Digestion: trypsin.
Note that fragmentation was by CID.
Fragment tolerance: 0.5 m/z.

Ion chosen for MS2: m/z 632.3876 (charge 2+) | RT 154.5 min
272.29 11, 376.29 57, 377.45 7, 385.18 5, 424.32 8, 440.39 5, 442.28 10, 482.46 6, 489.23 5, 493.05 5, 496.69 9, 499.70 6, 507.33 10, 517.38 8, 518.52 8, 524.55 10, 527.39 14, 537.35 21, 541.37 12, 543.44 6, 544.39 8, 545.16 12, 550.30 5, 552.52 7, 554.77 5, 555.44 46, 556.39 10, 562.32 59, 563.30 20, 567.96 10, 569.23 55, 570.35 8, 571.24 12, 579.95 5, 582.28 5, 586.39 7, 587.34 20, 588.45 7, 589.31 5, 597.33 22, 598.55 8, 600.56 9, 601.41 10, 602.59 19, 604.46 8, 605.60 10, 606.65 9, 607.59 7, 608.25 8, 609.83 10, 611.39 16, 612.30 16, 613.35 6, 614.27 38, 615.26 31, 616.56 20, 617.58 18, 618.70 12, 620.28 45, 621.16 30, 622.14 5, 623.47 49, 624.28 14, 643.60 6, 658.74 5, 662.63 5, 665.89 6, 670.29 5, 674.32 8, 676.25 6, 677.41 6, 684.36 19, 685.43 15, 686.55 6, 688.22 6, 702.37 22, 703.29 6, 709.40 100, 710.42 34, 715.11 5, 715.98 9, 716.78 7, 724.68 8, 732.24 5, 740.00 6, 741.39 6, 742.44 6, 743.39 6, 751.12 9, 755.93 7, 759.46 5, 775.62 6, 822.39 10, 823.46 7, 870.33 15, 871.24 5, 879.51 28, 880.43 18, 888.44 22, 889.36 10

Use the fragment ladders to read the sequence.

The precursor at m/z 632.3876, charge 2+, has a neutral mass of 1262.761 Da.

From a start of water plus a proton (19.018), the y ions read from the C-terminal end:
y1 376.29: +357.27 = K(+229.16)
y2 562.32: +186.03 = W
y3 709.40: +147.08 = F
y4 822.39: +112.99 = L/I
y5 879.51: +57.12 = G
Subtract the last y ion from the whole peptide (MH+): 384.26 = an unresolved gap

b fragments, read from the N-terminus, starting with one proton (1.007):
b(n) 272.29: +271.28 = tentatively D + R, order unknown
b(n) 385.18: +112.89 = L/I
b(n) 442.28: +57.10 = G
b(n) 555.44: +113.16 = L/I
b(n) 702.37: +146.93 = F
b(n) 888.44: +186.07 = W
From the end of the b ladder to the whole peptide (MH+, less water): 357.32 = K(+229.16)

Sequence with mass gaps: [271.28]LGLFWK[+229.1629]. I and L are not distinguished.

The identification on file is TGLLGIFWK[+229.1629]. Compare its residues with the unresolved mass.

The gap of 271.28 is TGL, calculated 271.153.
Calculated mass 1262.759 Da; observed 1262.761 Da.

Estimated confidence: 0.99
Fragment assignments:
b3: 272.29
y1: 376.29
y1 13C: 377.45
b4: 385.18
b5-H2O: 424.32
b5: 442.28
b6-H2O: 537.35
b6: 555.44
b6 13C: 556.39
y2: 562.32
y2 13C: 563.30
prec-H2O(2+): 623.47
b7-H2O: 684.36
b7: 702.37
b7 13C: 703.29
y3: 709.40
y3 13C: 710.42
y4: 822.39
y5: 879.51
y5 13C: 880.43
b8: 888.44
b8 13C: 889.36